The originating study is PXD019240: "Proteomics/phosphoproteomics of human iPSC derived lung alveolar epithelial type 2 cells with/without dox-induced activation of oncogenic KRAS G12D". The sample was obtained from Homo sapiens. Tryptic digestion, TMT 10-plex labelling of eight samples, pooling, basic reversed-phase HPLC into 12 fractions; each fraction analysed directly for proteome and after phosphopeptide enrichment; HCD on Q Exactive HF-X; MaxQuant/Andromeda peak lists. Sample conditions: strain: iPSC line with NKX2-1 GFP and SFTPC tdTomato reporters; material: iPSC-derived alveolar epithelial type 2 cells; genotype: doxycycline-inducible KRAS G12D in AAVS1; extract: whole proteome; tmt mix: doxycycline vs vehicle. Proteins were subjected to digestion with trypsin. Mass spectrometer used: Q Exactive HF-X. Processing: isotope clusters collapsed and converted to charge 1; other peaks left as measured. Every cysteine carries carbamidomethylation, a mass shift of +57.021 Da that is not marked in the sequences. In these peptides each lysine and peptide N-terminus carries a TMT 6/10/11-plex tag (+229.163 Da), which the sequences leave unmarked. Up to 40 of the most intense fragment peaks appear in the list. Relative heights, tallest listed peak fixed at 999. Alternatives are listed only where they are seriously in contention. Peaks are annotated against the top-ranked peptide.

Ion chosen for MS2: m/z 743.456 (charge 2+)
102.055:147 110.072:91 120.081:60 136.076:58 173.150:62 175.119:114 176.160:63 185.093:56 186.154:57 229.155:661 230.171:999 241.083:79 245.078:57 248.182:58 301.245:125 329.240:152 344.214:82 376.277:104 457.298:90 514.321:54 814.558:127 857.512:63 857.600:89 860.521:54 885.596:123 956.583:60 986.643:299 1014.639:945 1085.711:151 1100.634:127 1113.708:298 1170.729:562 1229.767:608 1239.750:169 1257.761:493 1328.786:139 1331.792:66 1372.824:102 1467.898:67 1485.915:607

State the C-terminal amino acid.
Leucine or isoleucine, symbol L/I.

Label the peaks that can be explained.
229.155: y2 +PL, 329.240: b1 +V, 457.298: b2 +Q, 814.558: b3 +K, 885.596: b4 +A, 1014.639: b5 +E, 1113.708: b6 +V, 1170.729: b7 +G, 1257.761: b8 +S, 1239.750: b8-H2O, 301.245: a1, 857.600: a4, 986.643: a5, 1085.711: a6, 1229.767: a8, 1485.915: precursor, 185.093: internal SP, 102.055: imm. E, 230.171: cleaved tag

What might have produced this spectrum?
VQKAEVGSPL
ID confidence: 99%

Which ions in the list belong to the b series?
b1, b2, b3, b4, b5, b6, b7 and b8.

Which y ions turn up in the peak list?
y2.